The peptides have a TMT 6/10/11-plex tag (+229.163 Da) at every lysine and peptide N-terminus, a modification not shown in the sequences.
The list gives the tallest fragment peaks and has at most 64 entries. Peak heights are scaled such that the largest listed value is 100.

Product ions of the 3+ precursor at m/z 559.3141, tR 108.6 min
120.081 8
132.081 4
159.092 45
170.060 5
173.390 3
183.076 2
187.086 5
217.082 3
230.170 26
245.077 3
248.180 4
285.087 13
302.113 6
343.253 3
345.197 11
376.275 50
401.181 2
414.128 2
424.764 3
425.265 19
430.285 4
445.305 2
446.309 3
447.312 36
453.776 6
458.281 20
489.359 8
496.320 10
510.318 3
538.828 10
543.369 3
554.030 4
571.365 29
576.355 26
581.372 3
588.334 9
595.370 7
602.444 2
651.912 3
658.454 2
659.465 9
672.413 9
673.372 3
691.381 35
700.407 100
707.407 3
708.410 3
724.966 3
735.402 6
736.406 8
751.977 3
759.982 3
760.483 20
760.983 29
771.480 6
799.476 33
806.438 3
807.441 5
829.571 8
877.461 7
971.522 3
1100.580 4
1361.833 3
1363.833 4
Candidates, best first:
* DLLEVWDEAK, probability 99%
Elemental formula: C71[13C]8H124N14[15N]2O23
Monoisotopic mass: 1674.9234 Da
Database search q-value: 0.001
Protein: Miniature (m, Q9VYU8)
Taxon: Drosophila melanogaster
Observed mass: 1674.920 Da
Fragment matches: 700.407 b(4) | 376.275 y(1) | 159.092 immonium W | 447.312 y(2) | 691.381 y(4) | 799.476 b(5) | 571.365 b(3) | 576.355 y(3) | 230.170 cleaved tag | 458.281 b(2) | 345.197 b(1) | 672.413 a(4) | 877.461 y(5) | 302.113 internal WD | 771.480 a(5) | 430.285 a(2) | 1100.580 b(7) | 245.077 internal DE | 543.369 a(3) | 217.082 internal DE-CO | 673.372 y(4)-H2O | 401.181 internal VWD

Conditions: The biological source of the sample is Drosophila melanogaster. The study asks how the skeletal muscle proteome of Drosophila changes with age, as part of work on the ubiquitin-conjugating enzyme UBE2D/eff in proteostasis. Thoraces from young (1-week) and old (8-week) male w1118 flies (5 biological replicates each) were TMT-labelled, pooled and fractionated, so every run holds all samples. Conditions of this sample: run type: fraction series; strain: w1118; material: thorax (skeletal muscle), male; mixed conditions: age 1 week and 8 weeks; fraction: 13. Digestion enzyme: trypsin. Acquisition: HCD on Orbitrap Fusion.